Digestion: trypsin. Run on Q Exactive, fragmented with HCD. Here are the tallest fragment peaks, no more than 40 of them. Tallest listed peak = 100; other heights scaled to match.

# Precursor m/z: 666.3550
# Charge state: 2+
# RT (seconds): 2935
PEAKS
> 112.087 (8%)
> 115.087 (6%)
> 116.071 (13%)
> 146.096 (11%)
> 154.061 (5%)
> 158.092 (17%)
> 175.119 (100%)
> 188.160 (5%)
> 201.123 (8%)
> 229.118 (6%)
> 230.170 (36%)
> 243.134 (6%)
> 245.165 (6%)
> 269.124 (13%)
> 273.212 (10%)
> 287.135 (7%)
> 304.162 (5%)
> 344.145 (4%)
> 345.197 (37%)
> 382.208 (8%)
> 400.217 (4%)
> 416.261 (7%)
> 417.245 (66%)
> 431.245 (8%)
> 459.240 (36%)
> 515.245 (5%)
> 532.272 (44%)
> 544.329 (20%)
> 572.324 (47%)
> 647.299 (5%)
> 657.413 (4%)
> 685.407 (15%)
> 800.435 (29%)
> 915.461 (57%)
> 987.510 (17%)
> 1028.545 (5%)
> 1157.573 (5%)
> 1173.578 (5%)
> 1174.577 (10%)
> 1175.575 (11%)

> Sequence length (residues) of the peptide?
9 residues in total.

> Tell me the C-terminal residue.
That is arginine (R).

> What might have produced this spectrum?
[TMT6plex]-DNLIDDLQ[Deamidated]R, probability 0.99

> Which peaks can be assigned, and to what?
imm. R-NH3 at 112.087 | y1-NH3 at 158.092 | y1 at 175.119 | internal-ID-CO at 201.123 | internal-ID at 229.118 | whole tag at 230.170 | internal-LQ[Deamidated] at 243.134 | y2-NH3 at 287.135 | y2 at 304.162 | internal-IDD at 344.145 | b1 at 345.197 | y3-NH3 at 400.217 | y3 at 417.245 | a2 at 431.245 | b2 at 459.240 | y4-NH3 at 515.245 | y4 at 532.272 | a3 at 544.329 | b3 at 572.324 | y5 at 647.299 | a4 at 657.413 | b4 at 685.407 | b5 at 800.435 | b6 at 915.461 | y8 at 987.510 | b7 at 1028.545

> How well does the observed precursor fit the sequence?
That is an error of +1.7 ppm, since the calculated m/z is 666.3539.